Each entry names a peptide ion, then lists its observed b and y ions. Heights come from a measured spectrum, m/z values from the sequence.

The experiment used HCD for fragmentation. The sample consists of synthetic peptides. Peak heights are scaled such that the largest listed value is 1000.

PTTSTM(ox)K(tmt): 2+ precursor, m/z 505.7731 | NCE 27
* 199.108  740 <b2>
* 300.155  260 <b3>
* 356.199  140 <y4(2+)>
* 376.276  480 <y1>
* 387.187  220 <b4>
* 406.723  570 <y5(2+)>
* 457.247  350 <y6(2+)>
* 523.311  560 <y2>
* 624.359  570 <y3>
* 711.391  720 <y4>
* 812.439  1000 <y5>
* 913.486  230 <y6>

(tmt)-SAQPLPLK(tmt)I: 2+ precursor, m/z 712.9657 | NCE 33
* 317.202  210 <b1>
* 350.252  20 <y4(2+)>
* 388.239  320 <b2>
* 489.360  120 <y2>
* 516.298  1000 <b3>
* 602.444  20 <y3>
* 613.351  60 <b4>
* 647.418  440 <b8(2+)>
* 699.497  700 <y4>
* 726.435  390 <b5>
* 812.581  40 <y5>
* 909.633  530 <y6>
* 936.572  40 <b7>
* 1037.692  40 <y7>
* 1108.729  50 <y8>

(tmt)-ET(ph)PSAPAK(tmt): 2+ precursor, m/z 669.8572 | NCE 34
* 359.213  80 <b1>
* 376.276  90 <y1>
* 540.227  270 <b2>
* 544.366  270 <y3>
* 615.403  90 <y4>
* 702.435  20 <y5>
* 795.349  30 <b5>
* 799.488  1000 <y6>

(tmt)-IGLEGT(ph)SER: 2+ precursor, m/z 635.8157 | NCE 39
* 175.119  1000 <y1>
* 304.162  80 <y2>
* 343.254  480 <b1>
* 391.194  280 <y3>
* 400.276  320 <b2>
* 513.360  400 <b3>
* 642.402  480 <b4>
* 699.424  150 <b5>

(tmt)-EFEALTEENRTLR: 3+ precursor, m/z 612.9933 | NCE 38
* 175.119  830 <y1>
* 288.203  100 <y2>
* 330.201  740 <y5(2+)>
* 359.213  220 <b1>
* 389.251  130 <y3>
* 394.722  330 <y6(2+)>
* 459.244  60 <y7(2+)>
* 506.281  220 <b2>
* 601.828  200 <y10(2+)>
* 635.324  740 <b3>
* 666.349  70 <y11(2+)>
* 706.361  1000 <b4>
* 724.865  120 <b10(2+)>
* 739.884  310 <y12(2+)>
* 775.388  160 <b11(2+)>
* 819.445  460 <b5>
* 831.930  280 <b12(2+)>
* 1018.528  70 <y8>

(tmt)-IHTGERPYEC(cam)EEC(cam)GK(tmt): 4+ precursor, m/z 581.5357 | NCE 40
* 217.152  20 <y2(2+)>
* 240.660  80 <b2(2+)>
* 291.184  30 <b3(2+)>
* 297.168  60 <y3(2+)>
* 343.254  270 <b1>
* 376.276  350 <y1>
* 384.216  20 <b5(2+)>
* 395.219  20 <b8(3+)>
* 433.297  1000 <y2>
* 438.233  60 <b9(3+)>
* 462.267  120 <b6(2+)>
* 480.313  140 <b2>
* 491.577  10 <b10(3+)>
* 592.325  120 <b8(2+)>
* 593.328  660 <y3>
* 638.382  20 <b4>
* 656.846  430 <b9(2+)>
* 722.370  170 <y4>
* 736.861  120 <b10(2+)>
* 767.425  40 <b5>
* 801.383  180 <b11(2+)>
* 851.413  40 <y5>
* 865.904  50 <b12(2+)>
* 923.526  20 <b6>

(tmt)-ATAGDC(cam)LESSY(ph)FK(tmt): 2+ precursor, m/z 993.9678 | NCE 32
* 301.207  530 <b1>
* 376.276  610 <y1>
* 402.255  430 <b2>
* 473.292  360 <b3>
* 523.344  300 <y2>
* 530.314  150 <b4>
* 645.341  1000 <b5>
* 766.374  160 <y3>
* 805.371  240 <b6>
* 843.868  40 <y12(2+)>
* 853.406  230 <y4>
* 918.455  240 <b7>
* 940.438  580 <y5>
* 1047.498  440 <b8>
* 1069.480  130 <y6>
* 1134.530  120 <b9>
* 1182.565  70 <y7>
* 1221.562  60 <b10>
* 1342.595  280 <y8>
* 1457.622  40 <y9>
* 1464.592  60 <b11>
* 1514.644  180 <y10>
* 1585.681  90 <y11>
* 1611.660  100 <b12>
* 1686.728  130 <y12>

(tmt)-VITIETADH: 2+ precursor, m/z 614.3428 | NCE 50
* 156.077  1000 <y1>
* 271.104  160 <y2>
* 329.239  640 <b1>
* 342.141  30 <y3>
* 442.323  390 <b2>
* 543.370  450 <b3>
* 656.454  110 <b4>
* 785.497  60 <b5>
* 886.545  30 <b6>

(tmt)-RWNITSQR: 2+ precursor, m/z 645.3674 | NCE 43
* 175.119  1000 <y1>
* 303.178  110 <y2>
* 386.271  170 <b1>
* 390.210  100 <y3>
* 400.242  50 <b4(2+)>
* 450.766  110 <b5(2+)>
* 491.257  120 <y4>
* 494.282  80 <b6(2+)>
* 558.312  130 <b7(2+)>
* 572.351  80 <b2>
* 604.341  60 <y5>
* 686.394  120 <b3>
* 718.384  130 <y6>
* 799.478  60 <b4>
* 904.464  360 <y7>
* 987.557  40 <b6>

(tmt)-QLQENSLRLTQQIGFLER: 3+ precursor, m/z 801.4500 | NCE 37
* 120.081  250 <Imm-F>
* 175.119  1000 <y1>
* 304.162  58 <y2>
* 358.229  481 <b1>
* 417.246  58 <y3>
* 471.313  269 <b2>
* 564.314  38 <y4>
* 599.371  289 <b3>
* 599.841  192 <b8(2+)>
* 621.336  308 <y5>
* 656.383  38 <b9(2+)>
* 680.888  38 <y11(2+)>
* 706.907  77 <b10(2+)>
* 728.414  289 <b4>
* 734.420  192 <y6>
* 737.430  77 <y12(2+)>
* 770.936  231 <b11(2+)>
* 780.946  19 <y13(2+)>
* 834.965  539 <b12(2+)>
* 837.968  461 <y14(2+)>
* 842.457  154 <b5>
* 862.478  192 <y7>
* 891.507  212 <b13(2+)>
* 902.489  115 <y15(2+)>
* 920.018  500 <b14(2+)>
* 929.489  231 <b6>
* 966.518  231 <y16(2+)>
* 990.537  192 <y8>
* 993.552  327 <b15(2+)>
* 1023.061  365 <y17(2+)>
* 1042.573  135 <b7>
* 1050.094  135 <b16(2+)>
* 1091.584  385 <y9>
* 1114.615  346 <b17(2+)>
* 1204.668  269 <y10>

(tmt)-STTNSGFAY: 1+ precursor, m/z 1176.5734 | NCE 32
* 253.118  20 <y2>
* 317.202  230 <b1>
* 418.250  290 <b2>
* 519.298  330 <b3>
* 633.341  590 <b4>
* 720.373  450 <b5>
* 777.394  780 <b6>
* 924.462  1000 <b7>
* 995.500  610 <b8>